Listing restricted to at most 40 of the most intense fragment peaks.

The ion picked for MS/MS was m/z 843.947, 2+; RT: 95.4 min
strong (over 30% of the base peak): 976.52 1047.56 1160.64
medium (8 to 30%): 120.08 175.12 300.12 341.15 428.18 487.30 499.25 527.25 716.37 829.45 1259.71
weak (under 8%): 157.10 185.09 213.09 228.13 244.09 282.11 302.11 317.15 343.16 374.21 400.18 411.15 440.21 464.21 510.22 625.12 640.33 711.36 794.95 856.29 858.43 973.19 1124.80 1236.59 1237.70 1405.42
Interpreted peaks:
- immonium F, 120.08
- a2, 157.10
- y1, 175.12
- b2, 185.09
- PD internal, 213.09
- QV internal, 228.13
- DQ internal, 244.09
- b3-H2O, 282.11
- b3, 300.12
- PDQ internal, 341.15
- DQV internal, 343.16
- y3, 374.21
- a4, 400.18
- b4-NH3, 411.15
- b4, 428.18
- PDQV internal, 440.21
- y4, 487.30
- a5, 499.25
- b5-NH3, 510.22
- b5, 527.25
- b6, 640.33
- b7, 711.36
- y6, 716.37
- y7, 829.45
- b8, 858.43
- y8, 976.52
- y9, 1047.56
- y10, 1160.64
- y11, 1259.71
Best candidate: SPDQVLAFLNDLAQR, 99%
Modifications: none | Calculated mass: 1685.8737 Da | Intensity explained: 92% | Bond coverage: 11 of 14 | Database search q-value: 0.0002 | From protein: oligopeptidase A (THSYN_11230, A0A2K8U7T9) | Organism: Candidatus Thiodictyon | Measured neutral mass: 1685.879 Da

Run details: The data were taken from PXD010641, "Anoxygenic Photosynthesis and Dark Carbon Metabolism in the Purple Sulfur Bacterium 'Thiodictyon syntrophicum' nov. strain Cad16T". Sample from Candidatus Thiodictyon syntrophicum str. Cad16. Purple sulfur bacterium str. Cad16T cultures were incubated in dialysis bags in the Lake Cadagno chemocline for three months. Samples were taken during day (light) and night (dark) to compare the proteome by label-free quantitative proteomics. Conditions of this sample: strain: Cad16T; genome: GCA_002813775.1; material: cells from in situ dialysis bag culture; medium: autotrophic Pfennig's medium II; setting: Lake Cadagno chemocline, in situ. Digestion enzyme: trypsin. Run on Q Exactive, fragmented with HCD.